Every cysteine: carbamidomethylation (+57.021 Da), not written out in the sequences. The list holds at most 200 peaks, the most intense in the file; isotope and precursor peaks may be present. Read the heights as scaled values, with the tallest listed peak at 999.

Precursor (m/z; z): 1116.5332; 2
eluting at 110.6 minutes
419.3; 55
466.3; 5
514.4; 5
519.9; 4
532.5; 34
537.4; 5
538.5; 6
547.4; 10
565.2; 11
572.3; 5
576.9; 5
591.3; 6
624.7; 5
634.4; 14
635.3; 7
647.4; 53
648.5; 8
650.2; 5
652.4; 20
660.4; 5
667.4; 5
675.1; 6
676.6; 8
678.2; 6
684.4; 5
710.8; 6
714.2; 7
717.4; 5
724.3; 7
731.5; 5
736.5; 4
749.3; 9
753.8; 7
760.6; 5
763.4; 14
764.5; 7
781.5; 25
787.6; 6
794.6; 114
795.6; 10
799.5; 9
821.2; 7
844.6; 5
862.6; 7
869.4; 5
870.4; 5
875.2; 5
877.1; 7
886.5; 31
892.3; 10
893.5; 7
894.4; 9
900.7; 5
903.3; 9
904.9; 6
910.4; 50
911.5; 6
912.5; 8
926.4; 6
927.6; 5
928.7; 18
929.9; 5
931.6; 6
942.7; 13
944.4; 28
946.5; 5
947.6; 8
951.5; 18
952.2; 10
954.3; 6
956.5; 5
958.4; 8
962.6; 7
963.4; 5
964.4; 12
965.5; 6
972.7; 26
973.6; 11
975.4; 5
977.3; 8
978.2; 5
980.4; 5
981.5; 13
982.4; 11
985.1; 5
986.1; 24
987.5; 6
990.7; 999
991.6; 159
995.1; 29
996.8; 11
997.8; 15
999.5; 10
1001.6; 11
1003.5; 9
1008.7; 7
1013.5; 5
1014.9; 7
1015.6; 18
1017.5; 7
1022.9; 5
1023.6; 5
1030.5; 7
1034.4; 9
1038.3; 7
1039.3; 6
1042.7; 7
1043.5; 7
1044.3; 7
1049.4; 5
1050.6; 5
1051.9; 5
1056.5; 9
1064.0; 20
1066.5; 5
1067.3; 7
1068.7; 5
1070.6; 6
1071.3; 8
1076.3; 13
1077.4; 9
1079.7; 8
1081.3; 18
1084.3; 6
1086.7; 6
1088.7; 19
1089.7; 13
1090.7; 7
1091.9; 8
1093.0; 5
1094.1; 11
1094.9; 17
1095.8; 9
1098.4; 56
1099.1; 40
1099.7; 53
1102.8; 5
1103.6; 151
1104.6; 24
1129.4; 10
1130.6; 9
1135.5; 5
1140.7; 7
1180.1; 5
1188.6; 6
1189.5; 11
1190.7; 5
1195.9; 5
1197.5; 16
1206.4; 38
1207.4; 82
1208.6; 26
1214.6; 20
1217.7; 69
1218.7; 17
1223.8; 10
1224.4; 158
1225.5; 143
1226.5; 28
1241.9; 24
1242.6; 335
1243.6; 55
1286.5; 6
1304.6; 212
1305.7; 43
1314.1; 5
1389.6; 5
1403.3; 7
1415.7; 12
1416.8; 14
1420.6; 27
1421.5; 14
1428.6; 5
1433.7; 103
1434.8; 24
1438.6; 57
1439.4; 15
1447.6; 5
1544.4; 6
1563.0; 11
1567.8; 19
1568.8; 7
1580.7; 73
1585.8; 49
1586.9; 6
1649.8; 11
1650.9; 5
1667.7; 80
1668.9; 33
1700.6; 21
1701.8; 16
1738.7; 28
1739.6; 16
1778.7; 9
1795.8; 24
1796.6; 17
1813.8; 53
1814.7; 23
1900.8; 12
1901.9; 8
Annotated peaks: y9 990.7, b11 1242.6, y12 1304.6, y9 isotope 991.6, b11-H2O 1224.4, y10 1103.6, y7 794.6, y13 1433.7, y15 1667.7, y14 1580.7, y11 1217.7, b13 1438.6, b11 isotope 1243.6, y4 419.3, b16 1813.8, y6 647.4, b8-H2O 910.4, b14 1585.8, y12 isotope 1305.7, y5 532.5, y15 isotope 1668.9, y18^2 995.1, y16 1738.7, b13-H2O 1420.6, y9-H2O 972.7, b16-H2O 1795.8, y18-H2O^2 986.1, y10 isotope 1104.6, y13 isotope 1434.8, b16 isotope 1814.7, b15 1700.6, b6 652.4, y11 isotope 1218.7, y16 isotope 1739.6, b13 isotope 1439.4, b13-H2O isotope 1421.5, y9-H2O isotope 973.6, y7 isotope 795.6, y6 isotope 648.5, b8-H2O isotope 911.5, b14 isotope 1586.9
Assignment: GWSYASFESNIPVFDISQGK
How sure: very high, 99%
PTMs: none; Formula: C103H146N24O32; Explained intensity: 65%; Bond coverage: 13 of 19; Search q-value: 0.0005; Order taken from the database: G1-W2, S3-Y4, P12-V13, S17-K20

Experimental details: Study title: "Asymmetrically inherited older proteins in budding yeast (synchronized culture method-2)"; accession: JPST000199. The sample material stems from Saccharomyces cerevisiae. Sample conditions: run type: fraction series; material: mother cells; time: one synchronized cell cycle from virgin G1 cells; fraction: 4. The peptides come from proteins digested with trypsin. Instrument used: LTQ Orbitrap. Fragment masses are of low resolution, good to about 0.5 m/z.